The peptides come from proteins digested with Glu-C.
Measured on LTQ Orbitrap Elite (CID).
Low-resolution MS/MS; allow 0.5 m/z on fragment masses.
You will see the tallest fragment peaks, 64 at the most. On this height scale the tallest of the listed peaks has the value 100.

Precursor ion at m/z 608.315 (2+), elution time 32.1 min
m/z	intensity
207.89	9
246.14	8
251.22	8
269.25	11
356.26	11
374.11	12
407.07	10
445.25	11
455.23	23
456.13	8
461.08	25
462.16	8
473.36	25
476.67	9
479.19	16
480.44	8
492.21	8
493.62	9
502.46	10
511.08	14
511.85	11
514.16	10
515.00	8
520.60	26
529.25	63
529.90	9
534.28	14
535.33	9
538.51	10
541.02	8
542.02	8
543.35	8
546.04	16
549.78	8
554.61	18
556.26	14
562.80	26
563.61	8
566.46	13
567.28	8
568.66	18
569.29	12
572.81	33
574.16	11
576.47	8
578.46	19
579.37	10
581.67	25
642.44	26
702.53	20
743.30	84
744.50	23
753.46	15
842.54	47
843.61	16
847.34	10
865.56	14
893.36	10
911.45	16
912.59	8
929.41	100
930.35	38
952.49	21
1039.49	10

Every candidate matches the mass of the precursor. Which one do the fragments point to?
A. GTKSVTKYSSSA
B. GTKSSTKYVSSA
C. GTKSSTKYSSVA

Choice A, GTKSVTKYSSSA.

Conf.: 99%
Annotation: {"269.25": "b3-H2O", "356.26": "b4-H2O", "473.36": "b5", "514.16": "y5", "529.25": "y10 2+", "642.44": "y6", "702.53": "b7", "743.30": "y7", "842.54": "y8", "843.61": "y8 13C", "865.56": "b8", "929.41": "y9", "930.35": "y9 13C"}